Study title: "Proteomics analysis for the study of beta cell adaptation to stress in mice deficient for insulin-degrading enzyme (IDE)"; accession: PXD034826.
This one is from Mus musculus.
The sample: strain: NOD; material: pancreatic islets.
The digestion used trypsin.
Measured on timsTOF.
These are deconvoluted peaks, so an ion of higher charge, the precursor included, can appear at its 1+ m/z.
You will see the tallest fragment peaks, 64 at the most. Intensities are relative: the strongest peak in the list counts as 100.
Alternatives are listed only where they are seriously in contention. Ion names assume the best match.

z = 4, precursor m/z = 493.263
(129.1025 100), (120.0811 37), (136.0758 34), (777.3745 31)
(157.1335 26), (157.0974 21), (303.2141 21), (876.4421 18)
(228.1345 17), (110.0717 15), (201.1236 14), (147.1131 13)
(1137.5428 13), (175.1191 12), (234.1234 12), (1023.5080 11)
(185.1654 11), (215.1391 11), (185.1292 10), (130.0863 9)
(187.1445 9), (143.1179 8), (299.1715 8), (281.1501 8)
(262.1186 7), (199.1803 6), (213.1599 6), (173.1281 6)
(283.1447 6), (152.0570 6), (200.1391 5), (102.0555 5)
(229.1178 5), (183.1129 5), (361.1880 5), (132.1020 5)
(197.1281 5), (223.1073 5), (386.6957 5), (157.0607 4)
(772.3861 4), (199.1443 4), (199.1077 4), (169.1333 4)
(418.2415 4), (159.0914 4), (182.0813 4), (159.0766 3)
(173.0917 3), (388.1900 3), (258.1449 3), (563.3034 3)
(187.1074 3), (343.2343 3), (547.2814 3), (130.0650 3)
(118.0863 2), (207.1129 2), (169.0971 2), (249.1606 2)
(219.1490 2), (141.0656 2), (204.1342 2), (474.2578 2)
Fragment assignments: [(129.1025, "y1-H2O"), (130.0863, "y1-NH3"), (147.1131, "y1"), (169.0971, "b2-H2O"), (187.1074, "b2"), (303.2141, "y2"), (418.2415, "y3"), (772.3861, "b8"), (1023.5080, "b11")]
Best candidate: SVLGADTQPGPKAGSSVDRK, probability 90%
Mods: none; Chemical formula: C82H140N26O30; Calculated mass: 1969.0229 Da; Share of listed intensity explained: 27%; Bonds covered: 6 of 19; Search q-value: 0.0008; From protein: Lysine-specific demethylase 3B (Kdm3b, Q6ZPY7); Species: Mus musculus; Neutral mass: 1969.023 Da; Order not fixed by the main ion series: S1-V2, L3-Q8, P9-P11, K12-V17